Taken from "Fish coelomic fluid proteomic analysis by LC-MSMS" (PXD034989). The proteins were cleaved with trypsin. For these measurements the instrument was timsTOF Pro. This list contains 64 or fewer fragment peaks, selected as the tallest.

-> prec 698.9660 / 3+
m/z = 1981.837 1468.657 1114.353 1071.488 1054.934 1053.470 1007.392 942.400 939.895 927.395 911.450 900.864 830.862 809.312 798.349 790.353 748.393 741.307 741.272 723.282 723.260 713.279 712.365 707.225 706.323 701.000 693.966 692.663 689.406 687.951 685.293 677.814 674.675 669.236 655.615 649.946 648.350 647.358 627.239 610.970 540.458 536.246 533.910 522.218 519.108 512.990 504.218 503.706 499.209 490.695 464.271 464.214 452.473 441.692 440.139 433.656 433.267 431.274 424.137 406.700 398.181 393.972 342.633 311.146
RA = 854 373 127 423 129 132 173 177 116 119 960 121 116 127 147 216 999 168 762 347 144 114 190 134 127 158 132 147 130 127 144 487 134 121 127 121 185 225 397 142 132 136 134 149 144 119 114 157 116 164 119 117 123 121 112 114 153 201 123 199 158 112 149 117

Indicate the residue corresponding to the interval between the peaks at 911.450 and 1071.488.
The step is 160.038; cysteine (C) with carbamidomethylation has residue mass 160.031 and matches it.

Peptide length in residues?
19 amino acid residues.

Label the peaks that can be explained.
431.27 [y4], 748.39 [y7], 911.45 [y8], 1071.49 [y9], 536.25 [y9++], 677.81 [y11++], 706.32 [y12++], 1468.66 [y13], 942.40 [y17++], 627.24 [b6], 741.27 [b8], 1053.47 [y9-H2O], 790.35 [y14-NH3++], 723.26 [b8-H2O], 1007.39 [b10-NH3], 713.28 [a8], 398.18 [int(GGPW)]

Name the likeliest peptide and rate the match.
{"NPDGDQGGPWC(+57.02)YTTDAGKR": "firm"}

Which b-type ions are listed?
b6 and b8.

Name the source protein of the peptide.
Plasminogen (LOC109113661, A0A8C1KWA6, Cyprinus carpio), residues 165 to 183 (other genes whose proteins hold it: 4).

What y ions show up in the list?
y4, y7, y8, y9, y11, y12, y13 and y17.

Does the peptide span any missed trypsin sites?
Cleavage did not occur after K18; the total is 1.